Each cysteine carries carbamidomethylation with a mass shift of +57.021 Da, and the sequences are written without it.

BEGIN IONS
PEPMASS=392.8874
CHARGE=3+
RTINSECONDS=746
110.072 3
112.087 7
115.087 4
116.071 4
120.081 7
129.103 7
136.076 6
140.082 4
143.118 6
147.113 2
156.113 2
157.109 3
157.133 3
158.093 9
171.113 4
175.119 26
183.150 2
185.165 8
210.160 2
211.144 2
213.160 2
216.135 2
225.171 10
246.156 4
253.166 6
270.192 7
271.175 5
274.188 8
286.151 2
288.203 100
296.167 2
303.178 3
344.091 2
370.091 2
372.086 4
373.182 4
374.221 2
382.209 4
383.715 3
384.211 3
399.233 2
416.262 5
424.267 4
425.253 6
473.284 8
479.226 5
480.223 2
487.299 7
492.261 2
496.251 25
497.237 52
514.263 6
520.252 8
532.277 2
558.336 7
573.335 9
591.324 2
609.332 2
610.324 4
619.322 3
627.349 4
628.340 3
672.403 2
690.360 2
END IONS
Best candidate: TRDFVAALQR
ID confidence: firm, 99%
Alternative assignments: -
Modifications: none
Chemical formula: C51H85N17O15
Theoretical neutral mass: 1175.6411 Da
Intensity explained: 21%
Backbone bonds with an ion: 7 of 9
Source protein: Large ribosomal subunit protein uL4c (LOC100845528, I1H755)
Protein positions: 198-207
Observed mass: 1175.640 Da
Order taken from the database: T1-D3
Fragment ions: y1 (175.119), y2 (303.178), y3 (416.262), y4 (487.299), y5 (558.336), b3 (373.182), b4 (520.252), b5 (619.322), b6 (690.360), y1-H2O (157.109), y1-NH3 (158.093), y2-NH3 (286.151), y3-NH3 (399.233), a5 (591.324), immonium R-NH3 (112.087), immonium F (120.081)

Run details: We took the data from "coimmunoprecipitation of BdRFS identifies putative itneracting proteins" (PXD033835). Taxonomy: Brachypodium distachyon. The sample: material: leaf; health: healthy; extract: co-immunoprecipitation eluate, in-gel trypsin digest. Cleavage enzyme: trypsin. How were the spectra acquired? On Q Exactive HF, using HCD.